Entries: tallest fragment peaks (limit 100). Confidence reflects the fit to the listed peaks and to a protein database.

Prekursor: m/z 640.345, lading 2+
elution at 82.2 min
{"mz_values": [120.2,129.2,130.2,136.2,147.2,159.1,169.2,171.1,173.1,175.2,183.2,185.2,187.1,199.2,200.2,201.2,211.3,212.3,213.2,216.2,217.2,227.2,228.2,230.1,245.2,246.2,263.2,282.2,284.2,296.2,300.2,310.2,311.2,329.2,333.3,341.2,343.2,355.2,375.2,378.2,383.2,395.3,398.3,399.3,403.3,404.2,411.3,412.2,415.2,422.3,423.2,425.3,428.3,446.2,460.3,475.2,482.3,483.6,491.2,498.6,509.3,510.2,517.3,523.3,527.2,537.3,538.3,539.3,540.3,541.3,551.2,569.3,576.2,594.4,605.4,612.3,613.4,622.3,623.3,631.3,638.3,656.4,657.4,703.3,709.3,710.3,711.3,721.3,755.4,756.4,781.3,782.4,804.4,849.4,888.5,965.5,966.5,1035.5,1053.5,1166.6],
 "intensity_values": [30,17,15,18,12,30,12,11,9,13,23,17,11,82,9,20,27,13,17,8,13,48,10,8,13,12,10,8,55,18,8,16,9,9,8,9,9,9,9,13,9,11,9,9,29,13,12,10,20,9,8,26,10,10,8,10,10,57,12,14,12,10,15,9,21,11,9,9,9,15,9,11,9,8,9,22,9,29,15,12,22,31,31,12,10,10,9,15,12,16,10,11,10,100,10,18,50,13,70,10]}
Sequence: LLGFPNYAAWK
Certainty: confident, 99%
Cleavages seen: 8 of 10; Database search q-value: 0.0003; Measured neutral mass: 1278.675 Da; Residues whose order the peaks leave open: P5-N6, A9-W10
Annotated peaks: {"imm. Y": 136.2, "y1+": 147.2, "imm. W": 159.1, "a2+": 199.2, "b2+": 227.2, "b3+": 284.2, "a4+": 403.3, "y3+": 404.2, "y4+": 475.2, "y9++": 527.2, "precursor-H2O++": 631.3, "y5+": 638.3, "y7+": 849.4, "y9+": 1053.5, "y10+": 1166.6}

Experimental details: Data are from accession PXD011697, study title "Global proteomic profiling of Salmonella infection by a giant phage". Species of origin: Salmonella phage SPN3US. The digestion used trypsin. Run on Orbitrap Fusion Lumos. Fragment masses are of low resolution, good to about 0.5 m/z.